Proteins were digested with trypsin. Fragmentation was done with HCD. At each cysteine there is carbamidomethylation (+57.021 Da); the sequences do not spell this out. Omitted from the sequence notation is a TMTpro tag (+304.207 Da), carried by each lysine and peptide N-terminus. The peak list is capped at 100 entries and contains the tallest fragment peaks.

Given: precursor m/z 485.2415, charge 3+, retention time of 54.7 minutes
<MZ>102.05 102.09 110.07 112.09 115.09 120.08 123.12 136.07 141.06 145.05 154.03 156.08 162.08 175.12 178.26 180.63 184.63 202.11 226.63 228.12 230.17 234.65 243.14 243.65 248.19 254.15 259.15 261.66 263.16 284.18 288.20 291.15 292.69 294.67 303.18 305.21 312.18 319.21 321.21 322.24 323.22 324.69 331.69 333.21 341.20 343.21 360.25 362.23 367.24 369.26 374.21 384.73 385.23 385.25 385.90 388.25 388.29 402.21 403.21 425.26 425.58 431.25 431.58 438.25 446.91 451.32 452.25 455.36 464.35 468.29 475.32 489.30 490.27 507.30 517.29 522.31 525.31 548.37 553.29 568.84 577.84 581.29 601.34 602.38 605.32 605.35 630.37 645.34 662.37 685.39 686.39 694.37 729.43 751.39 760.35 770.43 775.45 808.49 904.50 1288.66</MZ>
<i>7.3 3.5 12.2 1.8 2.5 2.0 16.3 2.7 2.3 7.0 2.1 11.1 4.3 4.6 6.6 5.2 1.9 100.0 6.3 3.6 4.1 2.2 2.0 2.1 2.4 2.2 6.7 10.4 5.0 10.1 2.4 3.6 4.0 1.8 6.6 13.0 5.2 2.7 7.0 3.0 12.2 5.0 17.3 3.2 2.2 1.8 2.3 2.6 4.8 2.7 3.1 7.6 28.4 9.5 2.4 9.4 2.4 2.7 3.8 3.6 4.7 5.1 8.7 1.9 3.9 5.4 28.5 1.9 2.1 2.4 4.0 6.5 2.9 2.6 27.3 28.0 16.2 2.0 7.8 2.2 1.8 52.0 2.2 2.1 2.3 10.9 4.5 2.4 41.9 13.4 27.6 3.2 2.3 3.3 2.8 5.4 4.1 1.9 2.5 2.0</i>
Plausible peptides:
1. M(+15.99)ELGT(+79.97)PLRH	firm
Modified residues: oxidation on M1 and phosphorylation on T5 | Molecular formula: C53[13C]7H102N15[15N]2O20PS | Mass error: -6.5 ppm | Residues whose order the peaks leave open: none
Fragment matches: 156.08 = y1, 312.18 = y2, 425.26 = y3, 522.31 = y4, 261.66 = y4 2+, 760.35 = y6, 452.25 = b1, 581.29 = b2, 694.37 = b3, 751.39 = b4, 605.35 = y5-H3PO4, 303.18 = y5-H3PO4 2+, 662.37 = y6-H3PO4, 331.69 = y6-H3PO4 2+, 775.45 = y7-H3PO4, 904.50 = y8-H3PO4, 517.29 = b2-CH4SO, 630.37 = b3-CH4SO, 553.29 = a2, 367.24 = PLR internal, 102.05 = imm. E, 110.07 = imm. H, 112.09 = imm. R-NH3, 305.21 = cleaved tag